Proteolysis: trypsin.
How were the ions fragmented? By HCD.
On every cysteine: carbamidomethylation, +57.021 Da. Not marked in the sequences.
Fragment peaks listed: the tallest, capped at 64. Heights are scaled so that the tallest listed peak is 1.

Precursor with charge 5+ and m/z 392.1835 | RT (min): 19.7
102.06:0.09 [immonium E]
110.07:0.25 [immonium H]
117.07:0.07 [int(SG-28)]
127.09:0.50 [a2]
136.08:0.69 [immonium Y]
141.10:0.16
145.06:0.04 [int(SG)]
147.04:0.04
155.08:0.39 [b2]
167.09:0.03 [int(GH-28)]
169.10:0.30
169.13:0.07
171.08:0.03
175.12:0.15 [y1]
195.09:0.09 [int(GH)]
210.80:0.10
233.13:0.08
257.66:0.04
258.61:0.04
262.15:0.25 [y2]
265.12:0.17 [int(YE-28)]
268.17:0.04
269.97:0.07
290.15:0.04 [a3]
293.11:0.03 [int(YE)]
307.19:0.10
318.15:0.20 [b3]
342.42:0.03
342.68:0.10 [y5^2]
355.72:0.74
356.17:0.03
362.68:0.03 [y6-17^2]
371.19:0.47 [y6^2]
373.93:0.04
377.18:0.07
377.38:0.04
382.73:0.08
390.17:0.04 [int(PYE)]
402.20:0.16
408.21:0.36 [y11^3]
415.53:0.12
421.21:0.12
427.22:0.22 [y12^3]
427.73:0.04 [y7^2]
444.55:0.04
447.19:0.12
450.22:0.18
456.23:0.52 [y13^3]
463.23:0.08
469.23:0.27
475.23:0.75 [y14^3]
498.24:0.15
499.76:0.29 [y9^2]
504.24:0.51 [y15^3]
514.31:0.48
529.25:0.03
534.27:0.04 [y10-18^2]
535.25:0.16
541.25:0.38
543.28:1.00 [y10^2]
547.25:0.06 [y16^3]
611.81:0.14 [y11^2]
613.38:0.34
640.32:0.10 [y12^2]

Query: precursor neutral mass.
Multiplying (m/z − 1.00728) by 5 gives a neutral mass of 1955.881 Da.

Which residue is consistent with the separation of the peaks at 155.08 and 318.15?
The step is 163.07; tyrosine (Y) has residue mass 163.06 and matches it.

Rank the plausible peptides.
GPYESGSGHSSGLGHRESR [99%]

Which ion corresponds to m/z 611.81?
The peak at m/z 611.81 is assigned to y11^2, which represents the last 11 residues (HSSGLGHRESR), charge 2+.

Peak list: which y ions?
y1, y2, y5, y6, y7, y9, y10, y11, y12, y13, y14, y15 and y16.